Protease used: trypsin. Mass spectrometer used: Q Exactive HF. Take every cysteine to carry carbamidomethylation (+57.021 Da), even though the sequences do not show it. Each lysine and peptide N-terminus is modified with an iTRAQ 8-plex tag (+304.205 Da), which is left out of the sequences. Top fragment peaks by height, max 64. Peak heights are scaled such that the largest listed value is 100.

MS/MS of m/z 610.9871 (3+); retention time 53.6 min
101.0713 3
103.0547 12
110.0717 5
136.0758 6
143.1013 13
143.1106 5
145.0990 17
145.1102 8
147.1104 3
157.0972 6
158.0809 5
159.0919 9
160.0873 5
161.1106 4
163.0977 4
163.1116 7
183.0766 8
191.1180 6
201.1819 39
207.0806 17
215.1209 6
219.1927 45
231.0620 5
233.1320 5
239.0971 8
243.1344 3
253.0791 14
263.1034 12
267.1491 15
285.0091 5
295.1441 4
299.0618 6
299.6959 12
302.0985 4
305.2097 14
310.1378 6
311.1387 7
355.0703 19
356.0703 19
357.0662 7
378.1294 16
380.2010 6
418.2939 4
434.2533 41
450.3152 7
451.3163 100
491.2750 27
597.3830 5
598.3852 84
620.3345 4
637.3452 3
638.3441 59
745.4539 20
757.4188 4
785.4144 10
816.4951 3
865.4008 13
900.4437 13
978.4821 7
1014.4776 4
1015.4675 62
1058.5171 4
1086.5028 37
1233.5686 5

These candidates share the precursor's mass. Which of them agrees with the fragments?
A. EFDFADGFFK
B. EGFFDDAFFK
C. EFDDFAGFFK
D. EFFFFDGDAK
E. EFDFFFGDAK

B. In terms of matched b and y ions, the counts are 7 for A, 13 for B, 7 for C, 2 for D and 2 for E.

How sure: 99%
Peak identities: 451.3163: y(1) | 598.3852: y(2) | 1015.4675: b(6) | 638.3441: b(3) | 434.2533: b(1) | 1086.5028: b(7) | 491.2750: b(2) | 745.4539: y(3) | 378.1294: internal-FDD | 267.1491: internal-FF-CO | 305.2097: cleaved tag | 900.4437: b(5) | 299.6959: y(2)²⁺ | 263.1034: internal-FD | 785.4144: b(4) | 231.0620: internal-DD | 1233.5686: b(8) | 302.0985: internal-DDA | 295.1441: internal-FF | 757.4188: a(4) | 620.3345: b(3)-H2O | 816.4951: y(4)